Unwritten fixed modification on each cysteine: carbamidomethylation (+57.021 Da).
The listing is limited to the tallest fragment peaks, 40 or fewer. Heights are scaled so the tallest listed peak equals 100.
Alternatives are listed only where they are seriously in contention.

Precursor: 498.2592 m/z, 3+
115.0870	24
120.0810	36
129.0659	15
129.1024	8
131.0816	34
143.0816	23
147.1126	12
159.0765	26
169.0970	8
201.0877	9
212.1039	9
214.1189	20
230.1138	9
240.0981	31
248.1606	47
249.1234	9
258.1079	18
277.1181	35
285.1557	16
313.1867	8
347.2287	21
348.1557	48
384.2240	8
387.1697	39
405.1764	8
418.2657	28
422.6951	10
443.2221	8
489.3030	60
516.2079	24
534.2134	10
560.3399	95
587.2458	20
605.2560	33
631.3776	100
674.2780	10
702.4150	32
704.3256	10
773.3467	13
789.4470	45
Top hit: EQFEAVSAAAAAVTK
Probability: 99%
PTMs: none; Formula: C65H105N17O23; Theoretical neutral mass: 1491.7569 Da; Explained intensity: 93%; Stretches of unproven order: E1-Q2
Peak labels: 147.11 -> y1 | 248.16 -> y2 | 347.23 -> y3 | 418.27 -> y4 | 489.30 -> y5 | 560.34 -> y6 | 631.38 -> y7 | 702.42 -> y8 | 789.45 -> y9 | 258.11 -> b2 | 405.18 -> b3 | 534.21 -> b4 | 605.26 -> b5 | 704.33 -> b6 | 129.10 -> y1-H2O | 240.10 -> b2-H2O | 387.17 -> b3-H2O | 516.21 -> b4-H2O | 587.25 -> b5-H2O | 773.35 -> b7-H2O | 230.11 -> a2 | 115.09 -> internal AA-CO | 131.08 -> internal SA-CO | 143.08 -> internal AA | 159.08 -> internal SA | 201.09 -> internal EA | 214.12 -> internal AAA | 249.12 -> internal FE-CO | 277.12 -> internal FE | 285.16 -> internal AAAA | 313.19 -> internal AAAV | 348.16 -> internal FEA | 120.08 -> Imm-F

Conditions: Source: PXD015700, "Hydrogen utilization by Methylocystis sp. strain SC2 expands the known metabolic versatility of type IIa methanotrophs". The sample was taken from Methylocystis hydrogenophila. Conditions of this sample: strain: SC2; material: cells. The proteins underwent trypsin digestion. Analysis was carried out on Q Exactive.